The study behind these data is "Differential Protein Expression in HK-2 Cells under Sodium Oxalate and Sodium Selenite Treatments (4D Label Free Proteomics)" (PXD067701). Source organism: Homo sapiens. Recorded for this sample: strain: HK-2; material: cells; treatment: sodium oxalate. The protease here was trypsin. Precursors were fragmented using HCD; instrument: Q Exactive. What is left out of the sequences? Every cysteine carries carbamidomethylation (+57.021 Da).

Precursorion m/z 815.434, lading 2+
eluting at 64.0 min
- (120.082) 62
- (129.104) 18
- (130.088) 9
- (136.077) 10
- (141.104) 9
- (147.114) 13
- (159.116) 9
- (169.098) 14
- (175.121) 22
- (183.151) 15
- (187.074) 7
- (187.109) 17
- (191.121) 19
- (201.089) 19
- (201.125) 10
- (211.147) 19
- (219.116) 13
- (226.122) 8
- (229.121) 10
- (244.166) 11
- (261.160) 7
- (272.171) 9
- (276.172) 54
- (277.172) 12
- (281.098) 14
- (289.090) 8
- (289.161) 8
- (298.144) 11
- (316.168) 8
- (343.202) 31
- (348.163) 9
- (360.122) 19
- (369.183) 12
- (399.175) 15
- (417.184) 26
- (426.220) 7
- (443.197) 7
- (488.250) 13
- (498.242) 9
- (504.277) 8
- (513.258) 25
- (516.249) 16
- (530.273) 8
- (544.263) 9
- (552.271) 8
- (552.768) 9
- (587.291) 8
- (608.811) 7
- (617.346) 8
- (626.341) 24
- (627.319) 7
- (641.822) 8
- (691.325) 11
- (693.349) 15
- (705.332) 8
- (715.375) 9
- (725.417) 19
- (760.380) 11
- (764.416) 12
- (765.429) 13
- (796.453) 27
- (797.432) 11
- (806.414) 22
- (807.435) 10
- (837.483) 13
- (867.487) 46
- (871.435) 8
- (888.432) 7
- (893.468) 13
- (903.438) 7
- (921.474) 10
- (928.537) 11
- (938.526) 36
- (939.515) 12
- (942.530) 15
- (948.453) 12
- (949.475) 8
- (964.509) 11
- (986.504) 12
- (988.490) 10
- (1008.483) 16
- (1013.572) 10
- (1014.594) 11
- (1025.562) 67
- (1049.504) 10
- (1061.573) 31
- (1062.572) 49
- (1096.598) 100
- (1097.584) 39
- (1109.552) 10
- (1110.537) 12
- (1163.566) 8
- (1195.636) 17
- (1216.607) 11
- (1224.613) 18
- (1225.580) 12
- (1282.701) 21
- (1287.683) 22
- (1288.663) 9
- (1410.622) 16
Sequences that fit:
- EAFSVASAAAVLSHNR: high, 99%
Mods: none; Molecular formula: C70H112N22O23; Share of listed intensity explained: 36%; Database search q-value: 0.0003; Species: Homo sapiens; Measured neutral mass: 1628.853 Da; Order taken from the database: E1-A2, S4-V5
Ion assignments:
F immonium 120.082
y(1) 175.121
b(2) 201.089
y(2) 289.161
b(3) 348.163
b(4)-H2O 417.184
y(3) 426.220
y(10)-H2O^2 504.277
y(4) 513.258
b(5)-H2O 516.249
b(6)-H2O 587.291
y(5) 626.341
y(14)^2 715.375
y(6) 725.417
y(7) 796.453
p-H2O^2 806.414
y(8) 867.487
y(9) 938.526
b(11)-H2O 986.504
y(10) 1025.562
y(11) 1096.598
y(13) 1282.701